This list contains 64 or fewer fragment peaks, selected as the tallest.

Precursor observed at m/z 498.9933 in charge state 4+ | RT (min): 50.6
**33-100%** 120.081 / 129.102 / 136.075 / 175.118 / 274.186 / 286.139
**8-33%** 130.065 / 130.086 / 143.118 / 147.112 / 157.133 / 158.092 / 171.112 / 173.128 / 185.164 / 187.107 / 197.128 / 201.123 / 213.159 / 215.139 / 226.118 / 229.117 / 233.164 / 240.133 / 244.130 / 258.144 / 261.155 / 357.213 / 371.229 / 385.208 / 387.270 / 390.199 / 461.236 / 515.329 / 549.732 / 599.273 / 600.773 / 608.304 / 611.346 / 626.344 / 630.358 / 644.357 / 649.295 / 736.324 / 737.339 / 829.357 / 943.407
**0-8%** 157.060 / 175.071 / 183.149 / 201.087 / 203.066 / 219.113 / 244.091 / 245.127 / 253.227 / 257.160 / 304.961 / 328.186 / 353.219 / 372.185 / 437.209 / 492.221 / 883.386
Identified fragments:
- imm Y, 136.075
- imm F, 120.081
- y1, 175.118
- y2, 274.186
- y4, 515.329
- b2-18, 240.133
- y3, 387.270
- b2, 258.144
- y5, 630.358
- y12-18^2+, 737.339
- y1-17, 158.092
- b10^2+, 600.773
- y2-17, 257.160
Assignment: KEPFFHGQDNYDQLVR, probability 0.90
Formula: C90H129N25O27; Precursor mass error: -2.4 ppm; Intensity explained: 40%; Backbone bonds with an ion: 7 of 15; Protein's organism: Mus musculus; Observed mass: 1991.944 Da
Probably co-isolated: LKDISSLEFAENK, charge 3, m/z 498.60; its peaks: y1 147.112, y2 261.155, b3 357.213, y3 390.199, y4 461.236, y5 608.304, b6 644.357

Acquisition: The origin of the sample is Mus musculus. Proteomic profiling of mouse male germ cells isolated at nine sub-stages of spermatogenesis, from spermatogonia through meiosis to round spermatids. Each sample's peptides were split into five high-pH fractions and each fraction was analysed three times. The sample: material: male germ cells; fraction: fraction 2. For digestion, trypsin was used. Acquisition: HCD on Q Exactive HF.